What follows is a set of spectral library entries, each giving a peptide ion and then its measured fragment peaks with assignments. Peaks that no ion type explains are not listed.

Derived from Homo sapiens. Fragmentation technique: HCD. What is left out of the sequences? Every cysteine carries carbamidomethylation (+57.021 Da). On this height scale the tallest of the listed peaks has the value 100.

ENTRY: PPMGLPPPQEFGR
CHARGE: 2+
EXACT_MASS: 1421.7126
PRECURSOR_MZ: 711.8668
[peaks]
1325.667 5 "y12"
1228.627 7 "y11"
1097.579 10 "y10"
1040.557 2 "y9"
927.473 100 "y8"
910.452 6 "y8-17"
830.420 13 "y7"
813.394 2 "y7-17"
733.368 11 "y6"
593.313 2 "b6"
565.320 2 "a6"
549.269 3 "PPPQE internal"
508.254 2 "y4"
496.262 19 "b5"
468.267 44 "a5"
464.241 9 "y8^2+"
415.713 6 "y7^2+"
399.209 6 "PMGL internal"
383.177 18 "b4"
379.211 7 "y3"
367.186 2 "y6^2+"
326.155 4 "b3"
308.145 3 "b3-18"
286.123 21 "PMG internal"
229.102 6 "PM internal"
201.107 5 "PM-28 internal"
195.114 3 "b2"
175.120 3 "y1"
167.119 2 "a2"
120.081 2 "imm F"
ID confidence: confident, 99%